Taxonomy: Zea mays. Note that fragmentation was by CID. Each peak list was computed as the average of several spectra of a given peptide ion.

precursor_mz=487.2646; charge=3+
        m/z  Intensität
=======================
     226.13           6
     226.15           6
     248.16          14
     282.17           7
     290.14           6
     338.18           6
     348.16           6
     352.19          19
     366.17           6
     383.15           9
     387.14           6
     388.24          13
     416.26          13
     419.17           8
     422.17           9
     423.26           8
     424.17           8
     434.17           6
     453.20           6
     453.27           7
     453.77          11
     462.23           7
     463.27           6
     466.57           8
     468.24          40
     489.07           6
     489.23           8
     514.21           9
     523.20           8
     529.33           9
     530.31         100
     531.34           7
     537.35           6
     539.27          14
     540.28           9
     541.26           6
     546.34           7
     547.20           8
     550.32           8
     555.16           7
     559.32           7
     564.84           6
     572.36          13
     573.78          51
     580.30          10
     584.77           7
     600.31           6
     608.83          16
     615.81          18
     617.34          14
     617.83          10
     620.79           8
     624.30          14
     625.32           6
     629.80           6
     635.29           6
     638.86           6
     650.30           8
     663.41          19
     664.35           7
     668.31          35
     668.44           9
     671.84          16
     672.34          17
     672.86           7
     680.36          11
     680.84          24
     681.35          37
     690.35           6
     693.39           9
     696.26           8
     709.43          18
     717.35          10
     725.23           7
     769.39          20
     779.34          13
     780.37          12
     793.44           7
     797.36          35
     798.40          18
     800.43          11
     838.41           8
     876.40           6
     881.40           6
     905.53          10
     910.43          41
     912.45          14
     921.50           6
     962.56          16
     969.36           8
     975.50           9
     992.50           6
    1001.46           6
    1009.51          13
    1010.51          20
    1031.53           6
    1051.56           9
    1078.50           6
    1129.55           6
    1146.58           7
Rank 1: VLTHVLEEAGYTK - high, 99%
Mods: none; Elemental formula: C66H106N16O21; Explained intensity: 40%
Matched peaks:
| m/z | ion |
|---|---|
| 248.16 | y(2) +TK |
| 468.24 | y(4) +GY |
| 539.27 | y(5) +A |
| 668.31 | y(6) +E |
| 797.36 | y(7) +E |
| 910.43 | y(8) +L |
| 1009.51 | y(9) +V |
| 1146.58 | y(10) +H |
| 573.78 | y(10) 2+ |
| 624.30 | y(11) 2+ +T |
| 680.84 | y(12) 2+ +L |
| 226.13 | b(4) 2+ |
| 550.32 | b(5) +V |
| 663.41 | b(6) +L |
| 921.50 | b(8) +EE |
| 650.30 | y(6)-H2O |
| 779.34 | y(7)-H2O |
| 992.50 | y(9)-NH3 |
| 1129.55 | y(10)-NH3 |
| 615.81 | y(11)-NH3 2+ |
| 671.84 | y(12)-H2O 2+ |
| 672.34 | y(12)-NH3 2+ |
| 1031.53 | b(10)-H2O |
| 338.18 | internal-THV |
| 352.19 | internal-LTH |
| 387.14 | internal-EEAG |
| 681.35 | y(12) 2+ isotope |